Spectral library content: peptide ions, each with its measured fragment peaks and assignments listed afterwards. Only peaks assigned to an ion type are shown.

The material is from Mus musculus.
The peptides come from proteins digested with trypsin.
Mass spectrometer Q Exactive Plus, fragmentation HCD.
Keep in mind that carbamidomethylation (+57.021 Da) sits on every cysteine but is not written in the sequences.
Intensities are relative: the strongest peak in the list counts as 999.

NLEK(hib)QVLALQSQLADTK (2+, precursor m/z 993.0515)
101.071	189	immonium Q
129.102	450	y(1)-H2O+
157.133	170	int. LA-CO
185.128	184	int. LA
200.140	810	a(2)+
211.108	228	b(2)-NH3+
216.098	187	int. QS
228.135	999	b(2)+
242.151	231	int. LQ
248.161	474	y(2)+
313.190	159	int. ALQ
326.174	565	int. EK(hib)-H2O
329.182	157	a(3)+
339.168	145	b(3)-H2O+
343.199	618	int. K(hib)Q
344.184	161	int. EK(hib)
357.179	563	b(3)+
363.189	283	y(3)+
400.221	173	int. ALQS
434.228	441	y(4)+
442.268	317	int. K(hib)QV
454.231	241	int. EK(hib)Q-H2O
472.240	220	int. EK(hib)Q
547.307	328	y(5)+
553.295	149	b(4)-H2O+
571.312	467	b(4)+
658.335	159	y(6)-NH3+
675.364	196	y(6)+
762.395	617	y(7)+
798.438	278	b(6)+
873.440	233	y(8)-NH3+
890.467	417	y(8)+
1003.531	654	y(9)+
1074.579	682	y(10)+
1187.664	740	y(11)+
1286.749	581	y(12)+
1414.808	176	y(13)+
P(correct): 90%

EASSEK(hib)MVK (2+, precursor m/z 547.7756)
102.055	376	a(1)+
129.103	671	y(1)-H2O+
130.087	515	y(1)-NH3+
147.076	224	int. SS-CO
147.113	937	y(1)+
157.061	122	int. SS-H2O
173.092	999	a(2)+
175.072	139	int. SS
183.077	522	b(2)-H2O+
199.072	227	int. SE-H2O
201.086	246	b(2)+
217.082	80	int. SE
228.170	76	y(2)-H2O+
246.181	543	y(2)+
270.110	216	b(3)-H2O+
326.172	278	int. EK(hib)-H2O
344.182	227	int. EK(hib)
346.181	111	int. K(hib)M
377.223	463	y(3)+
413.204	134	int. SEK(hib)-H2O
431.213	350	int. SEK(hib)
445.250	83	int. K(hib)MV
457.215	101	int. EK(hib)M-H2O
475.223	157	int. EK(hib)M
591.355	610	y(4)+
702.391	250	y(5)-H2O+
720.402	599	y(5)+
789.424	147	y(6)-H2O+
807.435	659	y(6)+
894.463	872	y(7)+
965.501	128	y(8)+
P(correct): 90%

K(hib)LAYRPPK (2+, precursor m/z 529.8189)
129.103	577	y(1)-H2O+
130.086	201	y(1)-NH3+
136.076	326	immonium Y
147.113	382	y(1)+
187.145	442	a(1)+
244.167	91	y(2)+
300.229	691	a(2)+
328.224	168	b(2)+
341.219	204	y(3)+
391.208	153	int. AYR
399.260	68	b(3)+
660.387	202	y(5)+
731.422	999	y(6)+
844.508	470	y(7)+
P(correct): 90%